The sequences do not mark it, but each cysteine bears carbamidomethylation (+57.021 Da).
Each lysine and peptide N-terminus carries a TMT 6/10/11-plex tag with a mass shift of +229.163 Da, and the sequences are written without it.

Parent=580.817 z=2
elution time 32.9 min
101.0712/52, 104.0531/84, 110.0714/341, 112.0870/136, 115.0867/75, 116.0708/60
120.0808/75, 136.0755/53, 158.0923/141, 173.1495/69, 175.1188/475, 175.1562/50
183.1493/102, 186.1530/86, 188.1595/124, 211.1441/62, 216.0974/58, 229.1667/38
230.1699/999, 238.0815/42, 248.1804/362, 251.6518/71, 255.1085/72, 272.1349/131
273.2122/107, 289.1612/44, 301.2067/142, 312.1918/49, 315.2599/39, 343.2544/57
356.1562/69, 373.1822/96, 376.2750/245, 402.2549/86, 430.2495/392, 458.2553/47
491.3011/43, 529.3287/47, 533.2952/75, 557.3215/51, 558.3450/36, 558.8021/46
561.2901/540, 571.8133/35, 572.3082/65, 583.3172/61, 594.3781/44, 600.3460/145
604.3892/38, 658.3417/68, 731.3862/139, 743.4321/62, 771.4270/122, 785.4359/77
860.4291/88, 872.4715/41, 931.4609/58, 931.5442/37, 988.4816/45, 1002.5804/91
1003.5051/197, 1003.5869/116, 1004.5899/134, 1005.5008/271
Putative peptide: AEMPITNR
Reliability: confident
PTMs: only the fixed ones
Calculated mass: 1159.6222 Da
Share of listed intensity explained: 55%
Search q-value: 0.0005
Precursor neutral mass: 1159.619 Da
Identified fragments: 175.1188: y1, 289.1612: y2, 600.3460: y5, 731.3862: y6, 860.4291: y7, 301.2067: b1, 430.2495: b2, 561.2901: b3, 658.3417: b4, 771.4270: b5, 872.4715: b6, 158.0923: y1-17, 272.1349: y2-17, 373.1822: y3-17, 583.3172: y5-17, 273.2122: a1, 402.2549: a2, 533.2952: a3, 743.4321: a5, 571.8133: parent-18^2, 572.3082: parent-17^2, 312.1918: int(PIT), 104.0531: immonium M, 112.0870: immonium R-17, 230.1699: intact tag

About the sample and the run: The biological source of the sample is Oreochromis niloticus niloticus. Nile tilapia were infected with a virulent Streptococcus agalactiae strain (HN016) or its attenuated passage-derived strain (YM001), alongside uninfected controls, to study how the pathogen causes acute meningitis. Host tissues were analysed by TMT-labelled quantitative proteomics with high-pH peptide fractionation. Sample conditions: fraction: 10. Proteolysis: trypsin. Instrument = Q Exactive; fragmentation = HCD.